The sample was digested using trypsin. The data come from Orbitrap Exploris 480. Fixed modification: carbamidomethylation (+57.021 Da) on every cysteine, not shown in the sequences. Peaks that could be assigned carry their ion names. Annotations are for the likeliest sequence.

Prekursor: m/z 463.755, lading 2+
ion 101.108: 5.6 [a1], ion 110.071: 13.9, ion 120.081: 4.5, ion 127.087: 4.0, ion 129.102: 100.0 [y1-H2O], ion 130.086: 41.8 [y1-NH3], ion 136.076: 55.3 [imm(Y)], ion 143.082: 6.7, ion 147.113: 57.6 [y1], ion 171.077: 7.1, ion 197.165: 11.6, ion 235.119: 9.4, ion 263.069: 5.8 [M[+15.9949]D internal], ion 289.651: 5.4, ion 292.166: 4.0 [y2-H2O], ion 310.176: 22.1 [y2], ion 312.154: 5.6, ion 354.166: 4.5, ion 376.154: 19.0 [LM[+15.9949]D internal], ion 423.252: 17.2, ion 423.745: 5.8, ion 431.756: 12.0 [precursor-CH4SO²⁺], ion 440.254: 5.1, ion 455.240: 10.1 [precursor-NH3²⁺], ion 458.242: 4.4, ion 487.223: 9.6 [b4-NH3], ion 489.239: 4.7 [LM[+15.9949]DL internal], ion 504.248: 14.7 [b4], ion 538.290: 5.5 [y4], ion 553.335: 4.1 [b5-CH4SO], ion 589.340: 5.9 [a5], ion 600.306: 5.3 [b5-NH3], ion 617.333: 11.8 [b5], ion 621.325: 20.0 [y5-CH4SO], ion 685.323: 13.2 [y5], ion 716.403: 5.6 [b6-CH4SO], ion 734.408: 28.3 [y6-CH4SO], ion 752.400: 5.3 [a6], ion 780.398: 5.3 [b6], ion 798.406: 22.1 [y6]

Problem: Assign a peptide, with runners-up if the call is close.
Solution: KLM[+15.9949]DLYK, 99%